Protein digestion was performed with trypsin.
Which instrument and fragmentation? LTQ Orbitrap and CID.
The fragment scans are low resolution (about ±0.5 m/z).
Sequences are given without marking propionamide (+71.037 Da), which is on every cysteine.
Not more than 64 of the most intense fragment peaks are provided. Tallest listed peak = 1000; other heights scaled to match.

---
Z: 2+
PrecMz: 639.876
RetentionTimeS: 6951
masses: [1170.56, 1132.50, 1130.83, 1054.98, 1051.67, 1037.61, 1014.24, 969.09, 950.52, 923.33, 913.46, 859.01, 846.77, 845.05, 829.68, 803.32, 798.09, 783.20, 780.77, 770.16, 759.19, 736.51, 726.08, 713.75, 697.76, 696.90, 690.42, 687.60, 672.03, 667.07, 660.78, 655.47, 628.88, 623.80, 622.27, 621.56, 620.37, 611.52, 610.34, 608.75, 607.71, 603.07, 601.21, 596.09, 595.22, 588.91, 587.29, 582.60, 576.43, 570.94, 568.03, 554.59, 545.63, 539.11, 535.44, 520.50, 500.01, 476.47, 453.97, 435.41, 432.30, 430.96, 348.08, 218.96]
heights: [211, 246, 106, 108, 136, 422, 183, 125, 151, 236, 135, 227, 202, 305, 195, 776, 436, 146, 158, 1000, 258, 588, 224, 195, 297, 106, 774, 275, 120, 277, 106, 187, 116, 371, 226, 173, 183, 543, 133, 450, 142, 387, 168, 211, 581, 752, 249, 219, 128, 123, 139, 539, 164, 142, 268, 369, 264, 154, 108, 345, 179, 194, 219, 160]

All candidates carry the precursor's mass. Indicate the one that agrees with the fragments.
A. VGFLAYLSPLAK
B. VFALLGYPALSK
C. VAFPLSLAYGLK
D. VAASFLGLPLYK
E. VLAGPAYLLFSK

Selected: D, VAASFLGLPLYK. b and y ion matches: 2 for A, 3 for B, 3 for C, 11 for D and 4 for E.

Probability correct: 0.99
Ion assignments: 554.59 -> y10^2+; 690.42 -> y6; 759.19 -> b8; 803.32 -> y7; 950.52 -> y8; 1037.61 -> y9; 1132.50 -> b11